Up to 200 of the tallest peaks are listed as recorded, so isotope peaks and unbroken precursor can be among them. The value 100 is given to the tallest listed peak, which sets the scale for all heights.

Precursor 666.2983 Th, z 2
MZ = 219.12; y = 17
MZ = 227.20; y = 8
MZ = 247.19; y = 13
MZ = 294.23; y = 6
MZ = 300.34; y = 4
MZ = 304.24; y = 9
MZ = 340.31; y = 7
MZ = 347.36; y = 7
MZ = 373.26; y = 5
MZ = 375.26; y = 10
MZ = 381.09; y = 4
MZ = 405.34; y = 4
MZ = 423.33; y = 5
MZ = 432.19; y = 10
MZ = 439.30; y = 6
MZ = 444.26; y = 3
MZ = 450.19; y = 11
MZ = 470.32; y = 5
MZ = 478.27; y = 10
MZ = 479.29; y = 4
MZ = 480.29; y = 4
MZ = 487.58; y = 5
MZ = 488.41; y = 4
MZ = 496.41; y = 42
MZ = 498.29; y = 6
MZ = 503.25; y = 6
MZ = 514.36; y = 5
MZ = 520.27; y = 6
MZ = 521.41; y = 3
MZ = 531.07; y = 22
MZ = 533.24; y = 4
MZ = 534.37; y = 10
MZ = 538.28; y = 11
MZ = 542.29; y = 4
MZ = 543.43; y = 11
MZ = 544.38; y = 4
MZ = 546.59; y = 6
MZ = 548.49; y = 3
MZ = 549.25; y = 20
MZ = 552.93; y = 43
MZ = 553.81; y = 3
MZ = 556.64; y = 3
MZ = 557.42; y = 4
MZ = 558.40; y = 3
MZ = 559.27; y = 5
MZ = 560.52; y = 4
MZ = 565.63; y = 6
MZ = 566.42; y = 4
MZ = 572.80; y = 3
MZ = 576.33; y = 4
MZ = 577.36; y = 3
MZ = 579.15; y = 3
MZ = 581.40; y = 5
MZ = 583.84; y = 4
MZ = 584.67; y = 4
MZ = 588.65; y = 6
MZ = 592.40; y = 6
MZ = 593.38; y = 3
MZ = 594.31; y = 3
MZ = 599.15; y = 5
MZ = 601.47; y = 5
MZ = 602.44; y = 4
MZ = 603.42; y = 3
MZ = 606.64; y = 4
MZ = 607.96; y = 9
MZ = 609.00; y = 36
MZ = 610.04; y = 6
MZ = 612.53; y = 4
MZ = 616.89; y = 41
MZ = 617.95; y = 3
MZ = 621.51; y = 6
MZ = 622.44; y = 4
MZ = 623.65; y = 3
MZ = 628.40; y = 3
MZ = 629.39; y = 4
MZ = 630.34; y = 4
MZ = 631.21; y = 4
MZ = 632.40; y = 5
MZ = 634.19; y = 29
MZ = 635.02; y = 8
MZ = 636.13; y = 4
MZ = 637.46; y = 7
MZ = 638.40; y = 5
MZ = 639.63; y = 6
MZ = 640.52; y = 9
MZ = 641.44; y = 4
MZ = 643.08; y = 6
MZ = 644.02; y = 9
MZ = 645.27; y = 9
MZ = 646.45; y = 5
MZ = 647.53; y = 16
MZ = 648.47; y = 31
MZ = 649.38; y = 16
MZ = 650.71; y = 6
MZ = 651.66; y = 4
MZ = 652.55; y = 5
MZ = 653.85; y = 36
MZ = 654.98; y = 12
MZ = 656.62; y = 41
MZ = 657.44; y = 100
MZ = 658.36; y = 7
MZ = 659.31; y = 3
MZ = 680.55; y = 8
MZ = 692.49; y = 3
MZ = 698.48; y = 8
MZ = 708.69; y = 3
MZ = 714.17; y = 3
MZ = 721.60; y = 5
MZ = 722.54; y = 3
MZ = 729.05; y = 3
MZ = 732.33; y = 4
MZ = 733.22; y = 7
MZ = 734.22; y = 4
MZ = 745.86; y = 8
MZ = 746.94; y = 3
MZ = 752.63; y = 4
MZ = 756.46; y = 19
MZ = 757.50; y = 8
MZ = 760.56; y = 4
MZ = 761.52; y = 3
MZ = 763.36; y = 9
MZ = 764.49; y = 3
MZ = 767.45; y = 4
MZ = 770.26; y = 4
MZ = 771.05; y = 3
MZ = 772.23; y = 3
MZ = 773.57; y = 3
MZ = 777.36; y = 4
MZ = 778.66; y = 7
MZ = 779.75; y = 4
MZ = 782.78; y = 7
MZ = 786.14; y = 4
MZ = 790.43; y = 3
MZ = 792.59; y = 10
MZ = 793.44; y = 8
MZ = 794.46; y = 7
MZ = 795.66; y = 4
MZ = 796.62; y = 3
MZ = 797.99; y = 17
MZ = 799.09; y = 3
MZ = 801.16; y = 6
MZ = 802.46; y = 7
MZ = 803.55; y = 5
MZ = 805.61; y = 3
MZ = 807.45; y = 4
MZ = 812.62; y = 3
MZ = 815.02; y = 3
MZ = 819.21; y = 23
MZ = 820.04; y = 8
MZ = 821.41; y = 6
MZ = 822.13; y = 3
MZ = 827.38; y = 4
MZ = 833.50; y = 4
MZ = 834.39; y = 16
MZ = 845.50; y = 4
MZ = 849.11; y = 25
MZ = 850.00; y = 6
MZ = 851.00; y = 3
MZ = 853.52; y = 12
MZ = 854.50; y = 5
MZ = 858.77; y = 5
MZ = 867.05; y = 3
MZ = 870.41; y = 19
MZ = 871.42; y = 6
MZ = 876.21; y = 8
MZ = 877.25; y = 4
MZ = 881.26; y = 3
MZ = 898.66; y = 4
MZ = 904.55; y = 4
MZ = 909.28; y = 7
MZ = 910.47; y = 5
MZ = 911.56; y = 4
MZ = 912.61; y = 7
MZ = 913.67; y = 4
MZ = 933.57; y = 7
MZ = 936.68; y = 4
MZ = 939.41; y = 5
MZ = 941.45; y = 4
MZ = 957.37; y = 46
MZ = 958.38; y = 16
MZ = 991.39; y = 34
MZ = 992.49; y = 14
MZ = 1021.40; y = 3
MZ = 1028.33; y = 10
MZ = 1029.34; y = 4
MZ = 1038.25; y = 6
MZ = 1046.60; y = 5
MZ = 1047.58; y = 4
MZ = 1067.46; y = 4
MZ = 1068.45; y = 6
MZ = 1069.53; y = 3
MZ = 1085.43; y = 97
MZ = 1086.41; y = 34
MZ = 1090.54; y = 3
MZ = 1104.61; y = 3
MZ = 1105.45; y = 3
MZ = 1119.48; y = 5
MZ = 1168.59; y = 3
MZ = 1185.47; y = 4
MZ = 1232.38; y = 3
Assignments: {"657.44": "precursor-H2O++", "1085.43": "y10", "957.37": "y8", "616.89": "y11++", "1086.41": "y10 M+1", "756.46": "y6", "870.41": "y7", "219.12": "a2", "958.38": "y8 M+1", "247.19": "b2", "543.43": "y10++", "538.28": "y4", "375.26": "b4", "1028.33": "y9", "304.24": "b3", "645.27": "b7-H2O", "757.50": "y6 M+1", "871.42": "y7 M+1", "294.23": "y2", "646.45": "b7-H2O M+1", "576.33": "b6", "1185.47": "b11", "1029.34": "y9 M+1", "444.26": "b5-H2O"}
Best hit: VFGASNSMDEFK
ID confidence: 99%
Mods: none
Formula: C58H86N14O20S
Monoisotopic mass: 1330.5864 Da
Error: -3.2 ppm
Bond coverage: 9 of 11
Order taken from the database: S7-M8, D9-E10

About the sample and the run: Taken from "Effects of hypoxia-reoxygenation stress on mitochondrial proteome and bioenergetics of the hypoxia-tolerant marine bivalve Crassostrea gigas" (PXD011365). Organism of origin: Magallana gigas. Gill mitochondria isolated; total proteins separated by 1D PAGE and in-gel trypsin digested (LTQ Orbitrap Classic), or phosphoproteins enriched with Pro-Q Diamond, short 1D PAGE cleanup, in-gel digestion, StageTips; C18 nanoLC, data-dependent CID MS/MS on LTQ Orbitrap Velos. Cleaved with trypsin. Fragment masses are of low resolution, good to about 0.5 m/z.